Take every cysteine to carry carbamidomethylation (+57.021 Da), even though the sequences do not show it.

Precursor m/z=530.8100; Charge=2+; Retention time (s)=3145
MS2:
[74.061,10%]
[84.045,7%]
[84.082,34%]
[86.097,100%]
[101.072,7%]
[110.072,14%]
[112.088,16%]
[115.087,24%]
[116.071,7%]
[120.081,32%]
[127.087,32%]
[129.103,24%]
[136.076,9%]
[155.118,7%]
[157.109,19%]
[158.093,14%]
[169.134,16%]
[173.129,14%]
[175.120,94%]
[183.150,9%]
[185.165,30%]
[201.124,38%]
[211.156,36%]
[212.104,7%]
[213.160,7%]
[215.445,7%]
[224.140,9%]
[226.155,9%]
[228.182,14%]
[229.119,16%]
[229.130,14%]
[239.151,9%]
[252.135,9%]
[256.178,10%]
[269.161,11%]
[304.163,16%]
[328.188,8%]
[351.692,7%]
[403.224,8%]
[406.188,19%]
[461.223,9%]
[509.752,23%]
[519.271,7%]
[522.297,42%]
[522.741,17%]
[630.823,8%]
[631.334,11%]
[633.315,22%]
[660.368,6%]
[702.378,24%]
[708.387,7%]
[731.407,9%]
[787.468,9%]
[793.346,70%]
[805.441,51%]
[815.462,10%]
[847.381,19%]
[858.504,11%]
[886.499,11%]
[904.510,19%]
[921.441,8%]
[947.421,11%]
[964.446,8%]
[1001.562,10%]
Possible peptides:
1. RVPMFAIAR: confident
Monoisotopic mass: 1059.6012 Da
Matched intensity: 44%
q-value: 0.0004
Protein: Large ribosomal subunit protein eL39 (rpl39e, Q6M0V9)
Organism: Methanococcus maripaludis
Observed mass: 1059.605 Da
Peaks accounted for:
86.10: L/I immonium
112.09: R-NH3 immonium
120.08: F immonium
157.11: y1-H2O
158.09: y1-NH3
175.12: y1
228.18: a2
229.13: y2-NH3
239.15: b2-NH3
256.18: b2
351.69: b6 2+
403.22: y7 2+
522.30: prec-NH3 2+
631.33: b5
702.38: b6
708.39: y6
787.47: a7
805.44: y7
815.46: b7
858.50: a8
886.50: b8
904.51: y8

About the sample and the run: Source organism: Methanococcus maripaludis. The sample: strain: JJ (DSM 2067); genome: CP026606; material: cells; medium: McSe medium. Digestion enzyme: trypsin. The fragmentation method was HCD, and the measurements were made on Q Exactive.